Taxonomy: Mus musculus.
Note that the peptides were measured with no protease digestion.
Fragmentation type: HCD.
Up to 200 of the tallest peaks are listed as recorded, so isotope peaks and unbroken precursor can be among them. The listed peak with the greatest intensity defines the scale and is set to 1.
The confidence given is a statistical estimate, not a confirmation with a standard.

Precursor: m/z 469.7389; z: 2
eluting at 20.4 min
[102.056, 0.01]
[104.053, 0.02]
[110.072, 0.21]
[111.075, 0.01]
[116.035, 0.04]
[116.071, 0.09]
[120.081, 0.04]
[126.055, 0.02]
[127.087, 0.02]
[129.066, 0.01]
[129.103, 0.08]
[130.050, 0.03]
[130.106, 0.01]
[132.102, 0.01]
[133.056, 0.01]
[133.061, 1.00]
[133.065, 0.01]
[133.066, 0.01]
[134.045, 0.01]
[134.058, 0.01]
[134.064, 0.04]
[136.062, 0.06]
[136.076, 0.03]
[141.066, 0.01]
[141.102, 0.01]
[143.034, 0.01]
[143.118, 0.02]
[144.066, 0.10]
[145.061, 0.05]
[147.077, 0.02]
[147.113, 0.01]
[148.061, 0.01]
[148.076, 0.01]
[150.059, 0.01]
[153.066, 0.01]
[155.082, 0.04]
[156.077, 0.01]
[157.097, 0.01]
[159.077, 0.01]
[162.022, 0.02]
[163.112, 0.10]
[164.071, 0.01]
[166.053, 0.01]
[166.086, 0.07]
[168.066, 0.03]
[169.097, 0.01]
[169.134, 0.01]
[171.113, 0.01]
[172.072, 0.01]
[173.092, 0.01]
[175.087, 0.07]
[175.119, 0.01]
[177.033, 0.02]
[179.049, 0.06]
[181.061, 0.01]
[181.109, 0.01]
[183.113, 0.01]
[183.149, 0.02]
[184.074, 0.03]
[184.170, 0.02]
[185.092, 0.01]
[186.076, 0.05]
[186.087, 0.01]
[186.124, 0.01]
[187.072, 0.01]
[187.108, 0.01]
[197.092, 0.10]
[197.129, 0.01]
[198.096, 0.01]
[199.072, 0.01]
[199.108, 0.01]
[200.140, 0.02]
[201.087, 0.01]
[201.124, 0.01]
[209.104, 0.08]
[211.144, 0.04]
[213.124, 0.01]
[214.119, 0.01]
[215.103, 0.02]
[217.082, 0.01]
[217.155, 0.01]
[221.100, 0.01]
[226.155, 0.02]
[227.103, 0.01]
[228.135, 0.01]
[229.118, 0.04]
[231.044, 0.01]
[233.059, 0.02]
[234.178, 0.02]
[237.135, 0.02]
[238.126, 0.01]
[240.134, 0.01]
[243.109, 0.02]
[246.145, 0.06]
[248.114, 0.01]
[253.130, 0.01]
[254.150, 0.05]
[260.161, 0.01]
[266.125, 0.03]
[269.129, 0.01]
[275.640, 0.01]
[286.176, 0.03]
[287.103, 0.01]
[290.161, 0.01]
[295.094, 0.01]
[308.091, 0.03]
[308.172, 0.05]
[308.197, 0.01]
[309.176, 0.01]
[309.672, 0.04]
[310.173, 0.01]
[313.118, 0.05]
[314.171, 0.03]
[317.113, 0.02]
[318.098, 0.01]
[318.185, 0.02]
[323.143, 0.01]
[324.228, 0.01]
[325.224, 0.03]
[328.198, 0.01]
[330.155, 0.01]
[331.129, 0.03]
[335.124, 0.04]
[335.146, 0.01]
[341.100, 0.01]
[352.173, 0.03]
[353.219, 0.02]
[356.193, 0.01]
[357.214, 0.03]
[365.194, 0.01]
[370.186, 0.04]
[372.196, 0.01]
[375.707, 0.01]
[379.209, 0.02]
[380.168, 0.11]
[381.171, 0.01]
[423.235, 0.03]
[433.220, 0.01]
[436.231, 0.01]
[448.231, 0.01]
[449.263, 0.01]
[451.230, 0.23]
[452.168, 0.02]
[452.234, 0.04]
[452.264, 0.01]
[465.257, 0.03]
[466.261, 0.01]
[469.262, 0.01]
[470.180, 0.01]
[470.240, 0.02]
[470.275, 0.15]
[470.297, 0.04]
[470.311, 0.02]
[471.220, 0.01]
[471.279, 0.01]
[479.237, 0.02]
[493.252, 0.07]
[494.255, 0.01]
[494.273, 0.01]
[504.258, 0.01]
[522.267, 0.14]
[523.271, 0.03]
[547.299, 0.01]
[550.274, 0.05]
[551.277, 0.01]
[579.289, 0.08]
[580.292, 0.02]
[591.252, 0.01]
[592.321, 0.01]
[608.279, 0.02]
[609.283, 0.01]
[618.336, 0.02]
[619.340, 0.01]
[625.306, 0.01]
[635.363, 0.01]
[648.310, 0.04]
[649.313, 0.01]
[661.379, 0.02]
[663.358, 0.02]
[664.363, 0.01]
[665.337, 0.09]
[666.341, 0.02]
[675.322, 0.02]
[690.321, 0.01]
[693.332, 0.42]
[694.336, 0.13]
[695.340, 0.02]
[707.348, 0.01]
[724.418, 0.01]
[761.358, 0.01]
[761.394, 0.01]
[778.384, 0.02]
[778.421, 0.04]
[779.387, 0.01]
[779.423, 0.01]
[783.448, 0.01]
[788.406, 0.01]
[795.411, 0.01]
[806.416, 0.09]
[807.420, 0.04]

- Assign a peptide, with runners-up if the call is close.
  1) (ac)-TAVHAGNIN, high

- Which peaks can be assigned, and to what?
  133.061 (y(1)), 246.145 (y(2)), 625.306 (y(6)), 795.411 (y(8)), 144.066 (b(1)), 215.103 (b(2)), 314.171 (b(3)), 451.230 (b(4)), 522.267 (b(5)), 579.289 (b(6)), 693.332 (b(7)), 806.416 (b(8)), 116.035 (y(1)-NH3), 228.135 (y(2)-H2O), 229.118 (y(2)-NH3), 608.279 (y(6)-NH3), 707.348 (y(7)-NH3), 778.384 (y(8)-NH3), 197.092 (b(2)-H2O), 433.220 (b(4)-H2O), 504.258 (b(5)-H2O), 675.322 (b(7)-H2O), 788.406 (b(8)-H2O), 116.071 (a(1)), 187.108 (a(2)), 286.176 (a(3)), 423.235 (a(4)), 494.273 (a(5)), 665.337 (a(7)), 778.421 (a(8)), 129.066 (int(AG)), 143.118 (int(AV-CO)), 171.113 (int(AV)), 172.072 (int(GN)), 181.109 (int(HA-CO)), 209.104 (int(HA)), 237.135 (int(VH)), 243.109 (int(AGN)), 266.125 (int(HAG)), 308.172 (int(AVH)), 356.193 (int(AGNI)), 365.194 (int(VHAG)), 379.209 (int(AVHA)), 380.168 (int(HAGN)), 110.072 (imm(H)), 111.075 (imm(H) isotope), 198.096 (b(2)-H2O isotope), 309.176 (int(AVH) isotope), 381.171 (int(HAGN) isotope), 452.234 (b(4) isotope), 523.271 (b(5) isotope), 580.292 (b(6) isotope), 609.283 (y(6)-NH3 isotope), 666.341 (a(7) isotope), 694.336 (b(7) isotope), 695.340 (b(7) 2nd isotope), 779.387 (y(8)-NH3 isotope), 779.423 (a(8) isotope), 807.420 (b(8) isotope)

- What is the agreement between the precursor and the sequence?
  A theoretical m/z of 469.7381 puts the error at +1.6 ppm.